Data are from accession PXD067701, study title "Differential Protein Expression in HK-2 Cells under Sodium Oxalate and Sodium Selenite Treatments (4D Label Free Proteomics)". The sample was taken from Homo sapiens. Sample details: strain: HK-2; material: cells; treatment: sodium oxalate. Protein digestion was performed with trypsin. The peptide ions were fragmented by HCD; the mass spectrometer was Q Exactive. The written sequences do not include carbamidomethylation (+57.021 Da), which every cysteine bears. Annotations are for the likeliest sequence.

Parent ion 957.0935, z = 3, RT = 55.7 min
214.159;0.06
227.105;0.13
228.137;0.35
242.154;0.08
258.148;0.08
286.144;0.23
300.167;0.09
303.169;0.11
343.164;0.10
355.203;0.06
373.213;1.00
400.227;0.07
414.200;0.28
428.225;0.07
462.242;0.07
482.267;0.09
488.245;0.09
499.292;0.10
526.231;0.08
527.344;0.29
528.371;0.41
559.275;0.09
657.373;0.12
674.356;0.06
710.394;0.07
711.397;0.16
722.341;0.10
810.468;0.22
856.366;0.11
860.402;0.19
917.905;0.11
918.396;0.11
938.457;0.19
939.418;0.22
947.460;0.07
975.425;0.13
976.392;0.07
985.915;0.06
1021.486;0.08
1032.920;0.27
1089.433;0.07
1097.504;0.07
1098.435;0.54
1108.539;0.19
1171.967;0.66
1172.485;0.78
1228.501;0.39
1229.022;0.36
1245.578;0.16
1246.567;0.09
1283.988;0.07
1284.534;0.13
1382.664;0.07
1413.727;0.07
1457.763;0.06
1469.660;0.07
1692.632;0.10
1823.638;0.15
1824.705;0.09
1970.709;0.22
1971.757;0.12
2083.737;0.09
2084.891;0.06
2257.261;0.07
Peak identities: a3+ (258.148), b3+ (286.144), int DVQ (343.164), y3-H2O+ (355.203), y3+ (373.213), b4+ (414.200), y5+ (559.275), b6+ (674.356), y6+ (722.341), y16++ (917.905), y17++ (975.425), y9+ (1021.486), y18++ (1032.920), y19-H2O++ (1089.433), y19++ (1098.435), y20++ (1171.967), y21++ (1228.501), y11+ (1245.578), y13+ (1469.660)
Peptide matches:
1) ADVQLFMDDDSYSHHSGLEYADPEK: 99%
PTMs: none | Calculated mass: 2868.2185 Da | Mass error: +14.0 ppm | Source protein: Caveolin-2 (CAV2, P51636) | Location: 8-32